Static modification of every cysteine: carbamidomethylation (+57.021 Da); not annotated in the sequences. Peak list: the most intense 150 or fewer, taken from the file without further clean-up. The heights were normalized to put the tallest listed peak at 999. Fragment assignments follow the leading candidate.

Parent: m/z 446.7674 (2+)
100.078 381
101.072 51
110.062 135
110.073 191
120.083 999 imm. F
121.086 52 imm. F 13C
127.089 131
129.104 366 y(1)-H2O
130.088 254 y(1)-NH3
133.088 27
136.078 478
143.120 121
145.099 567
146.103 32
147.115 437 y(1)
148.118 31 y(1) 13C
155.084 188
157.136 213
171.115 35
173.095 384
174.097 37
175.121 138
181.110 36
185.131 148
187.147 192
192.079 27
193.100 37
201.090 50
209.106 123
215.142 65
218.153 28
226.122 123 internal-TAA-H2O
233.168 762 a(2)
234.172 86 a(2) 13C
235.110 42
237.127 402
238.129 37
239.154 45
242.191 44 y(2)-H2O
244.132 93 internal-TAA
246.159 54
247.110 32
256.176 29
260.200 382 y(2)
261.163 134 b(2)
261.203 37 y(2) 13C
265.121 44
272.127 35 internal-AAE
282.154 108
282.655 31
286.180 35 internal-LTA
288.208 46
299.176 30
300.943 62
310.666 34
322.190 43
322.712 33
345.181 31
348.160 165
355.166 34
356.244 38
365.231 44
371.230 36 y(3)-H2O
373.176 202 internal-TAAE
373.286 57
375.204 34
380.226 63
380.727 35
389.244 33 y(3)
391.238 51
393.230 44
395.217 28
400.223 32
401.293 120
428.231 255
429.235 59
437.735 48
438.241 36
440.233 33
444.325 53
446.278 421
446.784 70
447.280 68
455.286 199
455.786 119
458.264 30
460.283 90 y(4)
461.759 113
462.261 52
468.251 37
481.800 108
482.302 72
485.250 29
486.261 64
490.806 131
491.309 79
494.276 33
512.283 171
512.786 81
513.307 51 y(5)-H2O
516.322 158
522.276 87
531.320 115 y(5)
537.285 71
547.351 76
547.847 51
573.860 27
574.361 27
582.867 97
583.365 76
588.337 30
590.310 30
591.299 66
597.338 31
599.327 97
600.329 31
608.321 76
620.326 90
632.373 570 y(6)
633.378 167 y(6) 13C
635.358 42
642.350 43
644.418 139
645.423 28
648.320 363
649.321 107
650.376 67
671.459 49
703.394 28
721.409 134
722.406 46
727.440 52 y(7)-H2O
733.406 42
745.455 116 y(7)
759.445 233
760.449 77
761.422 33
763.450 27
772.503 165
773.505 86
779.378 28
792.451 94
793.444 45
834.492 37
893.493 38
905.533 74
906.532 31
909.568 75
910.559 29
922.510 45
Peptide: FLTAAEIK
Probability correct: 0.99
Close rivals: none close
Formula: C42H69N9O12
Theoretical neutral mass: 891.5066 Da
Matched intensity: 32%
Bonds covered: 7 of 7
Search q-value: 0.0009
Protein match: Peptidyl-prolyl cis-trans isomerase (CNY62_12200, A0A1D2KVU9)
Stretches of unproven order: none
Further peaks fit a co-eluting peptide: VRGDYGITYDKDILR (4+, m/z 446.75): y(1) 175.12, y(2) 288.21, y(3) 401.29, b(4) 428.23, y(4) 516.32, b(5) 591.30, y(5) 644.42, b(6) 648.32, y(6) 759.45, y(7) 922.51

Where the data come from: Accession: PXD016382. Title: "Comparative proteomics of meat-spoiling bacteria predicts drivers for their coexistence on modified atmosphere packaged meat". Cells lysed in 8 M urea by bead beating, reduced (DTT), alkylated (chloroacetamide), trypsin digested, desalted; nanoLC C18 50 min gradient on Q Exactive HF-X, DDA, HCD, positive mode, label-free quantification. Conditions of this sample: material: bacterial cells; medium: meat simulation medium; time: exponential growth phase. The digestion used trypsin. The measurements used Q Exactive HF-X as the mass spectrometer and HCD for fragmentation.